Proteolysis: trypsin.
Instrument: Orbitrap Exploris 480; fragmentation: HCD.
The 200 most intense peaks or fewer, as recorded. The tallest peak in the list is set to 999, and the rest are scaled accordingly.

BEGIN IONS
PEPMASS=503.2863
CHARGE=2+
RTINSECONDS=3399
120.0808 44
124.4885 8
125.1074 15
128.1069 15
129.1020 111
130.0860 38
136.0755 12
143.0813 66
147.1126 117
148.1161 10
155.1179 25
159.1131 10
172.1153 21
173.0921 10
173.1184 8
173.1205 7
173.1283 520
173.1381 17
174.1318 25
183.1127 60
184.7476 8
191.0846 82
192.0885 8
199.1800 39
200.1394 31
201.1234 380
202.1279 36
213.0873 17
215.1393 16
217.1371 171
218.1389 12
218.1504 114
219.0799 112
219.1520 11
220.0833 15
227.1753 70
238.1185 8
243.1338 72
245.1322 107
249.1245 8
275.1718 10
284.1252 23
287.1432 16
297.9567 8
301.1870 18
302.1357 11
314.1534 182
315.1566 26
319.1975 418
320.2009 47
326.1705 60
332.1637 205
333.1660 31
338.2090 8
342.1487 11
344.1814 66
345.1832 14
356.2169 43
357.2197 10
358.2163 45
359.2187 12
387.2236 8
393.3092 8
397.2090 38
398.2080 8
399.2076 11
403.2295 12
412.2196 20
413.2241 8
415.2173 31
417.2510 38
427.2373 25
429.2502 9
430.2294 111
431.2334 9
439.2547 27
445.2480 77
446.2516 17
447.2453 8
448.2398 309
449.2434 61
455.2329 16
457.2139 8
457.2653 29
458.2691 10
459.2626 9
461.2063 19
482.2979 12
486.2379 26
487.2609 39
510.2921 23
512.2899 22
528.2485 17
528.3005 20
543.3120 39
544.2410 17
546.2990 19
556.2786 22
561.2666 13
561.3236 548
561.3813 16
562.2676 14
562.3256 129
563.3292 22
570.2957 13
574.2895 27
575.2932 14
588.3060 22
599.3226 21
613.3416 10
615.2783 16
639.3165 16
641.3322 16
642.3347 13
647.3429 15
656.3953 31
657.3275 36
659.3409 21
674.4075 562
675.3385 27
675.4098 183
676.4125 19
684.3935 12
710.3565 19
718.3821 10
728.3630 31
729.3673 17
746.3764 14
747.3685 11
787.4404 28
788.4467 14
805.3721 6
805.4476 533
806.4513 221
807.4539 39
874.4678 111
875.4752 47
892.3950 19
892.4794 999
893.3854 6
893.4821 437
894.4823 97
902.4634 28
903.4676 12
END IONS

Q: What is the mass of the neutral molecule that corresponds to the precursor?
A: Subtract 1.00728 from the m/z and multiply the result by 2: 1004.558 Da.

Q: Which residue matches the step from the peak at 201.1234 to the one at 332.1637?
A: A gap of 131.0403 fits methionine (M), residue mass 131.0405.

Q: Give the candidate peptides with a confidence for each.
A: ISMLLETAK (confidence 99%)

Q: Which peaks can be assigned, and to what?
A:
129.1020 → y1-H2O
130.0860 → y1-NH3
147.1126 → y1
148.1161 → y1 isotope
173.0921 → int TA
173.1283 → a2
174.1318 → a2 isotope
183.1127 → b2-H2O
191.0846 → int SM-CO
192.0885 → int SM-CO isotope
199.1800 → int LL-CO
200.1394 → y2-H2O
201.1234 → b2
202.1279 → b2 isotope
215.1393 → int LE-CO
217.1371 → int ML-CO
218.1389 → int ML-CO isotope
218.1504 → y2
219.0799 → int SM
219.1520 → y2 isotope
220.0833 → int SM isotope
227.1753 → int LL
243.1338 → int LE
245.1322 → int ML
284.1252 → int ETA-H2O
301.1870 → y3-H2O
302.1357 → int ETA
314.1534 → b3-H2O
315.1566 → b3-H2O isotope
319.1975 → y3
320.2009 → y3 isotope
326.1705 → int LET-H2O
332.1637 → b3
333.1660 → b3 isotope
338.2090 → int LLE-H2O
344.1814 → int LET
345.1832 → int LET isotope
356.2169 → int LLE
357.2197 → int LLE isotope
358.2163 → int MLL
359.2187 → int MLL isotope
403.2295 → y7 2+
415.2173 → int LETA
417.2510 → a4
427.2373 → b4-H2O
430.2294 → y4-H2O
431.2334 → y4-H2O isotope
445.2480 → b4
446.2516 → b4 isotope
448.2398 → y4
449.2434 → y4 isotope
457.2653 → int LLET
458.2691 → int LLET isotope
487.2609 → int MLLE
543.3120 → y5-H2O
561.3236 → y5
562.3256 → y5 isotope
563.3292 → y5 2nd isotope
656.3953 → y6-H2O
674.4075 → y6
675.4098 → y6 isotope
676.4125 → y6 2nd isotope
787.4404 → y7-H2O
788.4467 → y7-H2O isotope
805.4476 → y7
806.4513 → y7 isotope
807.4539 → y7 2nd isotope
874.4678 → y8-H2O
875.4752 → y8-H2O isotope
892.4794 → y8
893.4821 → y8 isotope
894.4823 → y8 2nd isotope